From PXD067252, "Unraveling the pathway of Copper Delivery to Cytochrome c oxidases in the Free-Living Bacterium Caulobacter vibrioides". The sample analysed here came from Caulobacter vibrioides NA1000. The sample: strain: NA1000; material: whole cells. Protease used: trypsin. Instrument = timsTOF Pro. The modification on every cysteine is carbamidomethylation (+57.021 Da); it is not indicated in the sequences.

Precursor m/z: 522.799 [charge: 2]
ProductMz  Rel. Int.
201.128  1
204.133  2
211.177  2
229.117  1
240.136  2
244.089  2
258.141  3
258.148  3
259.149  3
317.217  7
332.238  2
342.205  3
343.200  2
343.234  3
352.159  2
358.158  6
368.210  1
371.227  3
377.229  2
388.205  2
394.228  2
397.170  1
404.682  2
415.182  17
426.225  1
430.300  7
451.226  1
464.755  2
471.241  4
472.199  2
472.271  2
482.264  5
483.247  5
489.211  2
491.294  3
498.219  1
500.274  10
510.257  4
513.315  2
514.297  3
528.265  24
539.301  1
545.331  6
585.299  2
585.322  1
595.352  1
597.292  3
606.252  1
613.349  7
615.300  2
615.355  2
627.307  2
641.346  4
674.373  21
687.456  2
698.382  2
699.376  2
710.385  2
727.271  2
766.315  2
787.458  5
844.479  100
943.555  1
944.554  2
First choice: TVGIEDLIGK (99%)
Calculated mass: 1043.5863 Da
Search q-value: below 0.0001
Organism: Caulobacter vibrioides
Stretches of unproven order: G9-K10
Annotated peaks: 204.133 is y2, 229.117 is int. DL, 240.136 is b3-H2O, 258.148 is b3, 317.217 is y3, 342.205 is int. DLI, 343.234 is a4, 371.227 is b4, 394.228 is y7(2+), 415.182 is int. GIED, 430.300 is y4, 472.271 is y9(2+), 482.264 is b5-H2O, 500.274 is b5, 514.297 is prec-NH3(2+), 545.331 is y5, 597.292 is b6-H2O, 615.300 is b6, 674.373 is y6, 710.385 is b7-H2O, 787.458 is y7, 844.479 is y8, 943.555 is y9